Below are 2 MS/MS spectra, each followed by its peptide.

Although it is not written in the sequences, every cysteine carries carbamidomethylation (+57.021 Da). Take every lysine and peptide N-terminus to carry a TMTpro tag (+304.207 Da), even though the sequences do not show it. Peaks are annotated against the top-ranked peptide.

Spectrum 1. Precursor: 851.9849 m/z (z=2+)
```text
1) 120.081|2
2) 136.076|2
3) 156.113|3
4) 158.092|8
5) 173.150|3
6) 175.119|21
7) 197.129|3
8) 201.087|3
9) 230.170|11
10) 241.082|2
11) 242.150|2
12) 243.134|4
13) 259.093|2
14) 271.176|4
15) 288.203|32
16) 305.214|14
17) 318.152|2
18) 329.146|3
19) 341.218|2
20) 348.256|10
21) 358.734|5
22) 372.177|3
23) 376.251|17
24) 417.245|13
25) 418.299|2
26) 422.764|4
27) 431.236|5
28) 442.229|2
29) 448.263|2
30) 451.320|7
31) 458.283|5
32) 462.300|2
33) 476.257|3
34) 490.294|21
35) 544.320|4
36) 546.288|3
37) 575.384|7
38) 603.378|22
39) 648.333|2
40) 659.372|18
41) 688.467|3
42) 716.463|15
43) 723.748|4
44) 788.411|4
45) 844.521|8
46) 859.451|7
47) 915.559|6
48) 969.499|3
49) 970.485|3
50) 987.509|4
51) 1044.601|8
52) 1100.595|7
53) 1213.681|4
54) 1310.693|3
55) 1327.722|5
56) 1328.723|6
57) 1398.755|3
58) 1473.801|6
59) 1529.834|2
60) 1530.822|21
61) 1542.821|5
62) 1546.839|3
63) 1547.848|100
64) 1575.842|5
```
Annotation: 158.092 (y1-NH3); 175.119 (y1); 201.087 (int(AE)); 241.082 (int(EE-H2O)); 242.150 (int(LQ)); 243.134 (int(EI)); 259.093 (int(EE)); 271.176 (y2-NH3); 288.203 (y2); 305.214 (tag ion); 329.146 (int(QAE)); 341.218 (int(NLL)); 348.256 (a1); 372.177 (int(EIE)); 376.251 (b1); 417.245 (y3); 442.229 (int(LQAE)); 462.300 (a2); 490.294 (b2); 546.288 (y4); 575.384 (a3); 603.378 (b3); 659.372 (y5); 688.467 (a4); 716.463 (b4); 788.411 (y6); 844.521 (b5); 859.451 (y7); 915.559 (b6); 969.499 (y8-H2O); 970.485 (y8-NH3); 987.509 (y8); 1044.601 (b7); 1100.595 (y9); 1213.681 (y10); 1310.693 (y11-NH3); 1327.722 (y11); 1328.723 (y11 isotope); 1398.755 (b10-NH3)
Assignment: ANLLQAEIEELR
Confidence in the match: almost certain, 99%
Alternative assignments: none
Precursor error: -2.0 ppm; Matched intensity: 59%; Bond coverage: 11 of 11; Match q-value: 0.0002; Order not shown by the fragments: none

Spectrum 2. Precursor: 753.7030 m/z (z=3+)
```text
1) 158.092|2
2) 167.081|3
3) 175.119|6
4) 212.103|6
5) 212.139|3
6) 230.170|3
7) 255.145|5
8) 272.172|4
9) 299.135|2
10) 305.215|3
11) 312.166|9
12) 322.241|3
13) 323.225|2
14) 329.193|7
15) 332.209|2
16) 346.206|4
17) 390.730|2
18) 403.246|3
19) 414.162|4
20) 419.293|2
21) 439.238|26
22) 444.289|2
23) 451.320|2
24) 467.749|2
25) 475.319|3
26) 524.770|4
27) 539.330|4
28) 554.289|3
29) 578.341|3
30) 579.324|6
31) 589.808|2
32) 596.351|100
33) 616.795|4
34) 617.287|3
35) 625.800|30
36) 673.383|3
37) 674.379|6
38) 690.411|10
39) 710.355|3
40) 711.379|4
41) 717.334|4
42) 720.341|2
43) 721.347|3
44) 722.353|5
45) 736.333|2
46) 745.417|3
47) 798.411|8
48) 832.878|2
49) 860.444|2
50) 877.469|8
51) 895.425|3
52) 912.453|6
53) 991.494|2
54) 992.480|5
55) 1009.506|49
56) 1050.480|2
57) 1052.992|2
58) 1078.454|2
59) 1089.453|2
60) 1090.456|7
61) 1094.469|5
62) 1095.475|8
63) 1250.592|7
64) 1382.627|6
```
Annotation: 158.092 (y1-NH3); 175.119 (y1); 212.103 (int(PN)); 255.145 (y2-NH3); 272.172 (y2); 299.135 (int(PNS)); 305.215 (tag ion); 312.166 (y3-NH3); 329.193 (y3); 346.206 (b3 2+); 414.162 (int(NSDP)); 439.238 (b5 2+); 467.749 (b6 2+); 524.770 (b7 2+); 539.330 (y5); 579.324 (y6-NH3); 596.351 (y6); 616.795 (b9-H2O 2+); 617.287 (b9-NH3 2+); 625.800 (b9 2+); 674.379 (b3-NH3); 711.379 (y7); 745.417 (b4-NH3); 798.411 (y8); 860.444 (b5-NH3); 877.469 (b5); 895.425 (y9-NH3); 912.453 (y9); 991.494 (y10-H2O); 992.480 (y10-NH3); 1009.506 (y10); 1250.592 (b9); 1382.627 (y14)
Assignment: RTEADGNSDPNSDGPLGPR
Confidence in the match: almost certain, 99%
Alternative assignments: none
Precursor error: +1.0 ppm; Matched intensity: 78%; Bond coverage: 13 of 18; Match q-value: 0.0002; Order not shown by the fragments: R1-E3, A4-D5, S8-D9, P15-L16

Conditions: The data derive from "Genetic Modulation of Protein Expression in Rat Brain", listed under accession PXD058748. Species of origin: Rattus norvegicus. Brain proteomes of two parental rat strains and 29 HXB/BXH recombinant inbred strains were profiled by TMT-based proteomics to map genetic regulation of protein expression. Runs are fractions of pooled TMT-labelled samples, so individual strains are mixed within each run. Experimental condition: material: whole brain. The peptides result from digestion with trypsin. The mass spectrometer used was Orbitrap Fusion, with HCD as the fragmentation method.